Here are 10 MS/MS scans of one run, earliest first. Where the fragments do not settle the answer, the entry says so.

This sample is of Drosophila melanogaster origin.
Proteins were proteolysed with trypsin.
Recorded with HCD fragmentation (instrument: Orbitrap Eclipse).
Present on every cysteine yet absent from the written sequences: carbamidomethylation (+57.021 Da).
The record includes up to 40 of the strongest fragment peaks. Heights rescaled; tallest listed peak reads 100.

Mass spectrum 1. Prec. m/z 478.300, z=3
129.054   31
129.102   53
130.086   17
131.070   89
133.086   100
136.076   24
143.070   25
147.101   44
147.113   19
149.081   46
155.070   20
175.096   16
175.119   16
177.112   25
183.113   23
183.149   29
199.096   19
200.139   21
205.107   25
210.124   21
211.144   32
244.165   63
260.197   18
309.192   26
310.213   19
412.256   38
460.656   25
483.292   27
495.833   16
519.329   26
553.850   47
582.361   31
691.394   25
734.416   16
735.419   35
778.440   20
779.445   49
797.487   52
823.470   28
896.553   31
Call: QVVPLVSKVAPAPK
Confidence: 0.99
Not ruled out: none
Mods: none
Theoretical neutral mass: 1431.8813 Da
Residues whose order the peaks leave open: Q1-V3, P4-L5, S7-K8, P11-A12
Annotated peaks:
129.10 → y1-H2O
130.09 → y1-NH3
147.11 → y1
200.14 → a2
210.12 → b2-H2O
244.17 → y2
309.19 → b3-H2O
310.21 → internal-VPL
412.26 → y4
483.29 → y5
519.33 → b5-H2O
553.85 → y11(2+)
582.36 → y6
797.49 → y8
896.55 → y9

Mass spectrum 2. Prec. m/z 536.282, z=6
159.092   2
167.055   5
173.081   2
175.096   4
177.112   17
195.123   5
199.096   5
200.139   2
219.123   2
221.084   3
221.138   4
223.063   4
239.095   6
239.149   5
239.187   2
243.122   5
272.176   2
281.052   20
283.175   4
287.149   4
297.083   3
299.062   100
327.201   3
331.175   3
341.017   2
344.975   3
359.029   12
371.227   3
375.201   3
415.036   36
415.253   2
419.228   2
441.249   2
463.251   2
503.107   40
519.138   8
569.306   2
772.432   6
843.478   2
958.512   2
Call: KATEVIYKNTLHCWATIAKQEGTGAFFK
Confidence: 0.60
Not ruled out: none
Annotated peaks:
159.09 → Imm-W
200.14 → b2
283.18 → b3-H2O
441.25 → y3
569.31 → y5

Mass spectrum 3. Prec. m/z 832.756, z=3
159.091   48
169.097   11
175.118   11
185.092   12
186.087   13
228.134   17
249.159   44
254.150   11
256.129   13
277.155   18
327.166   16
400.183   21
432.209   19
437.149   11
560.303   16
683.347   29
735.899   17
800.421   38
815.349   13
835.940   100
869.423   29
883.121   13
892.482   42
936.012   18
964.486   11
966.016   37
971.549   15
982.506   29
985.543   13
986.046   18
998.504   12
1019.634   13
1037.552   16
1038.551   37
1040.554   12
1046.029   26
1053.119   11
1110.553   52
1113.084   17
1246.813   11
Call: YIECFIAEQNLVGVAVGAACRR
Confidence: 0.90
Not ruled out: none
Mods: only the fixed ones
Theoretical neutral mass: 2495.2413 Da
Residues whose order the peaks leave open: Y1-I2, Q9-R21
Annotated peaks:
175.12 → y1
228.13 → internal-NL
249.16 → a2
277.16 → b2
437.15 → internal-ECF
735.90 → y14(2+)
800.42 → y15(2+)
835.94 → y16(2+)
892.48 → y17(2+)
966.02 → y18(2+)
1046.03 → y19(2+)
1110.55 → y20(2+)

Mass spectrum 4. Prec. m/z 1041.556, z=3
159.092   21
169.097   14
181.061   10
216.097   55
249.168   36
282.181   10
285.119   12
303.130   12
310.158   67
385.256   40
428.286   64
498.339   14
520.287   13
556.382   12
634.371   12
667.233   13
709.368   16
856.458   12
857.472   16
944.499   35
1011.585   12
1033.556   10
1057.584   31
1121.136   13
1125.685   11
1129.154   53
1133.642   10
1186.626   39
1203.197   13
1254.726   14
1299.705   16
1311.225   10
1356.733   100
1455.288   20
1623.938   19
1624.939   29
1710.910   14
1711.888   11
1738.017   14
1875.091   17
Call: SQSSNDTFPTAIHISVALELNNNLKPAIK
Confidence: 0.60
Not ruled out: none
Annotated peaks:
216.10 → b2
285.12 → b3-H2O
303.13 → b3
428.29 → y4
556.38 → y5
1011.59 → y9
1623.94 → y15
1624.94 → y15 13C

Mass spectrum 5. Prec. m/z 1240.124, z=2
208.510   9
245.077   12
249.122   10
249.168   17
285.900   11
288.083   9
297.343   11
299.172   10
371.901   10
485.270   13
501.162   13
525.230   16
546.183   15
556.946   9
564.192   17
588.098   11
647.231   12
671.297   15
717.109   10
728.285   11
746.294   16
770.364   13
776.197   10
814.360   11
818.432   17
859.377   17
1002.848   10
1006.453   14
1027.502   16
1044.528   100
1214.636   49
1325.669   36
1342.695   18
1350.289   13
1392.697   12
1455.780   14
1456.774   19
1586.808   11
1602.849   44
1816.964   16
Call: FGDDEVTIFIQGLPETNTQVQK
Confidence: 0.90
Not ruled out: none
Mods: none
Theoretical neutral mass: 2478.2278 Da
Residues whose order the peaks leave open: F1-E5, T7-I8, G12-L13, P14-E15, T16-K22
Annotated peaks:
245.08 → internal-DE
288.08 → internal-GDD
299.17 → internal-IQG
485.27 → y4-NH3
546.18 → b5-H2O
564.19 → b5
671.30 → internal-PETNTQ
746.29 → b7-H2O
818.43 → y7
859.38 → b8-H2O
1006.45 → b9-H2O
1027.50 → y9-NH3
1044.53 → y9
1214.64 → y11
1325.67 → y12-NH3
1342.70 → y12
1455.78 → y13
1456.77 → y13 13C
1602.85 → y14
1816.96 → y16

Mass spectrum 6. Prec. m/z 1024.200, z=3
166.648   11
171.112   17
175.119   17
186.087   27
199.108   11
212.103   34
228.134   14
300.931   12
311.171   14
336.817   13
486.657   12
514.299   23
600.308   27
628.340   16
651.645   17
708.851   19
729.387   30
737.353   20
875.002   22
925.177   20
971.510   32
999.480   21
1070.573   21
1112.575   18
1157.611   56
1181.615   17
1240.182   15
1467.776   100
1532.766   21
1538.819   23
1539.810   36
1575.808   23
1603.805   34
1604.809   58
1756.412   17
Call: EEVRPGSPFISFSVAPNVSVELTNPIER
Confidence: 0.90
Not ruled out: none
Mods: none
Theoretical neutral mass: 3069.5771 Da
Residues whose order the peaks leave open: E1-F9, F12-V14, P16-V18, E21-L22, P25-E27
Annotated peaks:
171.11 → internal-VA
175.12 → y1
212.10 → internal-PN
311.17 → internal-PNV
514.30 → y4
600.31 → b11(2+)
628.34 → y5
708.85 → b13-NH3(2+)
729.39 → y6
737.35 → b7-H2O
971.51 → y8
999.48 → b9
1070.57 → y9
1112.58 → b10
1157.61 → y10
1467.78 → y13
1532.77 → b14
1538.82 → y14
1539.81 → y14 13C
1575.81 → a15
1603.81 → b15
1604.81 → b15 13C

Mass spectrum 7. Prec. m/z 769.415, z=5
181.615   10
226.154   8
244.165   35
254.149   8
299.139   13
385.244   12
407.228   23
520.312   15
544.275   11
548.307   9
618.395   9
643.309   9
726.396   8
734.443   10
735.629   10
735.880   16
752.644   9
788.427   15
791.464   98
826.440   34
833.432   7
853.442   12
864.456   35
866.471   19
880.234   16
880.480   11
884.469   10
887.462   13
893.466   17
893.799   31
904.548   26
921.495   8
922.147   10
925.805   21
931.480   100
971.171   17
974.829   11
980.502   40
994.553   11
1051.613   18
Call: YYVETRLLQRDVEIRLESVNNSNFIGTILYPK
Confidence: 0.90
Not ruled out: none
Mods: none
Theoretical neutral mass: 3842.0367 Da
Residues whose order the peaks leave open: Y1-E13, I14-E17, S18-V19, T27-I28, P31-K32
Annotated peaks:
226.15 → y2-H2O
244.17 → y2
299.14 → a2
385.24 → internal-IGTI
407.23 → y3
520.31 → y4
726.40 → b17(3+)
734.44 → y6
788.43 → b19(3+)
791.46 → y7
826.44 → b20(3+)
833.43 → b13(2+)
864.46 → b21(3+)
893.47 → b22(3+)
893.80 → b22(3+) 13C
904.55 → y8
931.48 → b23(3+)
980.50 → b24(3+)
1051.61 → y9

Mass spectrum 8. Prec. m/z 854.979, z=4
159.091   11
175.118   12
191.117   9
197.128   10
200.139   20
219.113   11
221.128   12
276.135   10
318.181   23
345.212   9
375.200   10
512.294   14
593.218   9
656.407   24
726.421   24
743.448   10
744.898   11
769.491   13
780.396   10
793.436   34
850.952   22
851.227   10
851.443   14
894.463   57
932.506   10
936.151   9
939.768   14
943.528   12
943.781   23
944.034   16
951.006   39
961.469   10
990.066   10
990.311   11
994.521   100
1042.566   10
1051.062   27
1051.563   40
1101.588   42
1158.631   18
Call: NIQRLTKTFLTLSLSDVASRVQLASAVEAER
Confidence: 0.90
Not ruled out: none
Mods: none
Theoretical neutral mass: 3415.8787 Da
Residues whose order the peaks leave open: N1-R4, L5-T6, K7-L10, V17-E28, A29-E30
Annotated peaks:
175.12 → y1
200.14 → a2
375.20 → y3
512.29 → b4
726.42 → b6
793.44 → y15(2+)
850.95 → y16(2+)
894.46 → y17(2+)
951.01 → y18(2+)
994.52 → y19(2+)
1051.06 → y20(2+)
1051.56 → y20(2+) 13C
1101.59 → y21(2+)

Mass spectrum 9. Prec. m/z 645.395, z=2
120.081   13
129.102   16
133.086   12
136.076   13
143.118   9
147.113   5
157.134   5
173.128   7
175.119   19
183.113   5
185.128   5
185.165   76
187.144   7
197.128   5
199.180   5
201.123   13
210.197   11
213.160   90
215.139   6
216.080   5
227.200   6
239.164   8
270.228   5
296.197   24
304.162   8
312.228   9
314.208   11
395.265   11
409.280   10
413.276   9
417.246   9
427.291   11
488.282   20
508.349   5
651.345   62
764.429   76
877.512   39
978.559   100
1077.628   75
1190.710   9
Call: VLVTLLYALER
Confidence: 0.99
Not ruled out: none
Mods: none
Theoretical neutral mass: 1288.7755 Da
Residues whose order the peaks leave open: none
Annotated peaks:
136.08 → Imm-Y
157.13 → internal-AL-CO
173.13 → internal-VT-CO
175.12 → y1
183.11 → internal-VT-H2O
185.13 → internal-AL
185.17 → a2
187.14 → internal-TL-CO
197.13 → internal-TL-H2O
201.12 → internal-VT
213.16 → b2
215.14 → internal-TL
296.20 → internal-LVT-H2O
304.16 → y2
312.23 → b3
314.21 → internal-LVT
395.27 → b4-H2O
413.28 → b4
417.25 → y3
427.29 → internal-LVTL
488.28 → y4
508.35 → b5-H2O
651.35 → y5
764.43 → y6
877.51 → y7
978.56 → y8
1077.63 → y9
1190.71 → y10

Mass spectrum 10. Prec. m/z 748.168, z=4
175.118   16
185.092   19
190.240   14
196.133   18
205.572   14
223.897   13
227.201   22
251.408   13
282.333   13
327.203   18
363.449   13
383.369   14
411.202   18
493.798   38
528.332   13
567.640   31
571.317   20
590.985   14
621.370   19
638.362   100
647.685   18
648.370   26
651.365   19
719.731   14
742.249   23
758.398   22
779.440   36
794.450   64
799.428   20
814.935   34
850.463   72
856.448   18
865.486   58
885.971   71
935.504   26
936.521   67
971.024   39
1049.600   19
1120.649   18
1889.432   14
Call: TREAIVEKICTDVLAAVALAAGVPHSGLK
Confidence: 0.90
Not ruled out: none
Mods: only the fixed ones
Theoretical neutral mass: 2988.6430 Da
Residues whose order the peaks leave open: T1-I5, V6-E7, K8-V13, G22-V23, P24-K29
Annotated peaks:
327.20 → internal-ALAA
571.32 → b5
590.99 → b16(3+)
638.36 → y6
647.69 → b18(3+)
758.40 → b13(2+)
794.45 → y8
799.43 → b7
814.94 → b14(2+)
865.49 → y9
885.97 → b16(2+)
935.50 → b17(2+)
936.52 → y10
971.02 → b18(2+)
1049.60 → y11
1120.65 → y12